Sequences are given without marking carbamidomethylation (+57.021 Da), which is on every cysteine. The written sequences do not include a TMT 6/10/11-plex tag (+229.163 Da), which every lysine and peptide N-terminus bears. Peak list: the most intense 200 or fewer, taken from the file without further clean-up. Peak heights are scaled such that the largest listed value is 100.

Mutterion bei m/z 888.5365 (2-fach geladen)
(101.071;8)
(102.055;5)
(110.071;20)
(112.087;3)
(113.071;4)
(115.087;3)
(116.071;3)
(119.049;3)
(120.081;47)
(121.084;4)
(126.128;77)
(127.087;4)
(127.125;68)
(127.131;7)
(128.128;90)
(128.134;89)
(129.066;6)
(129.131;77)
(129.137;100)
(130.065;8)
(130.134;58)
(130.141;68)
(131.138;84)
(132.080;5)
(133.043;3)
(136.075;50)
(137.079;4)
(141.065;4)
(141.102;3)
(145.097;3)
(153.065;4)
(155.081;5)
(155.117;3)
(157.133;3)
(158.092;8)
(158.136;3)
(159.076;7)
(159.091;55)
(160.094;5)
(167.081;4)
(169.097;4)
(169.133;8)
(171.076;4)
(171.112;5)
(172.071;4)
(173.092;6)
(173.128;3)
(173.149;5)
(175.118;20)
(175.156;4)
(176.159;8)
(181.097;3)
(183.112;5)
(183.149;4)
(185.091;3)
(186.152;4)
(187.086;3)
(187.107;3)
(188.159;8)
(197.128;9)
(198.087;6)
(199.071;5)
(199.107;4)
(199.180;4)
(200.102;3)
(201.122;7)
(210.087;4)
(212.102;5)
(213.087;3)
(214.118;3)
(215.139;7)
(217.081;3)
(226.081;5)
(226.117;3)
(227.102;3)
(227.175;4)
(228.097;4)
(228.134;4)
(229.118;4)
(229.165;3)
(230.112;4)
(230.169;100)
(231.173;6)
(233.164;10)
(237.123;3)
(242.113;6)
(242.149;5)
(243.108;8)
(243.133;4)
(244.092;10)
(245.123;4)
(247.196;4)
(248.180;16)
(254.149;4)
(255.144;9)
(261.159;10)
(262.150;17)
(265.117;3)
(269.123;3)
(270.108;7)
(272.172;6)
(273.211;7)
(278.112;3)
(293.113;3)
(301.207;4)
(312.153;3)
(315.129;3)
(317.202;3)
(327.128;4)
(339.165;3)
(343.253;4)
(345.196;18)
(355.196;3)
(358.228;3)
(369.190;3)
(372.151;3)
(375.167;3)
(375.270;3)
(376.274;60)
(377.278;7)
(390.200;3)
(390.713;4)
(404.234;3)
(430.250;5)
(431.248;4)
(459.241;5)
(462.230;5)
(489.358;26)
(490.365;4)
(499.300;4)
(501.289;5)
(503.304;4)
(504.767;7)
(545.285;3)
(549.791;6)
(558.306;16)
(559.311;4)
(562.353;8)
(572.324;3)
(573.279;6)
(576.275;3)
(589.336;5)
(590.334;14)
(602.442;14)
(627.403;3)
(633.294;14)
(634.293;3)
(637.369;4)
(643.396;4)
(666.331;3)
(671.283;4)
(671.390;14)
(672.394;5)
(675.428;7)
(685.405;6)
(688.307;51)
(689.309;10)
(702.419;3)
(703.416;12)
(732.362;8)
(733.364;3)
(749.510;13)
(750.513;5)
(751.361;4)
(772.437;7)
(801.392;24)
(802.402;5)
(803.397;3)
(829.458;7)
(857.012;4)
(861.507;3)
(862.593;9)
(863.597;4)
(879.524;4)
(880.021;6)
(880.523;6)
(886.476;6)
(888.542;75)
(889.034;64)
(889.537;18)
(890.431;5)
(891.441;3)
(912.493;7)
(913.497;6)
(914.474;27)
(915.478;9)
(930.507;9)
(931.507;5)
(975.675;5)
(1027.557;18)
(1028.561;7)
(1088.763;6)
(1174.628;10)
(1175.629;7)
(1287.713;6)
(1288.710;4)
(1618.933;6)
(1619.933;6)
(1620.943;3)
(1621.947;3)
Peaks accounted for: y1 = 376.274, y2 = 489.358, y3 = 602.442, y4 = 749.510, y5 = 862.593, y6 = 975.675, y7 = 1088.763, b1 = 345.196, b2 = 459.241, b3 = 573.279, b4 = 688.307, b5 = 801.392, b6 = 914.474, b7 = 1027.557, b8 = 1174.628, b9 = 1287.713, b4-NH3 = 671.283, a1 = 317.202, a3 = 545.285, a6 = 886.476, prec-H2O^2+ = 879.524, prec-NH3^2+ = 880.021, imm(F) = 120.081, whole tag = 230.169, reporter ion = 126.128, reporter ion = 127.125, reporter ion = 127.131, reporter ion = 128.128, reporter ion = 128.134, reporter ion = 129.131, reporter ion = 129.137, reporter ion = 130.134, reporter ion = 130.141, reporter ion = 131.138, imm(F) 13C = 121.084, whole tag 13C = 231.173, y1 13C = 377.278, y2 13C = 490.365, b4 13C = 689.309, y4 13C = 750.513, b5 13C = 802.402, y5 13C = 863.597, prec-NH3^2+ 13C = 880.523, b6 13C = 915.478, b7 13C = 1028.561, b8 13C = 1175.629, b9 13C = 1288.710
Proposed sequence: DNNDLLLFILK (near certain, 99%)
Modified residues: only the fixed ones | Molecular formula: C77[13C]8H140N16[15N]2O22 | Monoisotopic mass: 1775.0599 Da | Precursor mass error: -0.8 ppm | Share of listed intensity explained: 55% | Bonds covered: 10 of 10 | Protein: DNA replication licensing factor MCM2 (Mcm2, P97310) | Protein positions: 827-837 | Measured neutral mass: 1775.058 Da | Residues whose order the peaks leave open: none

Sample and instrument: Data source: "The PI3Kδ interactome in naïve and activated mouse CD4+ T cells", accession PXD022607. The analysed material came from Mus musculus. Sample details: material: CD4+ T cell blasts; extract: streptavidin affinity purification; mixed: p110δ-AviTag vs control pull-down, unstimulated vs TCR-stimulated. The proteins underwent trypsin digestion. Instrument: Q Exactive Plus (fragmentation by HCD).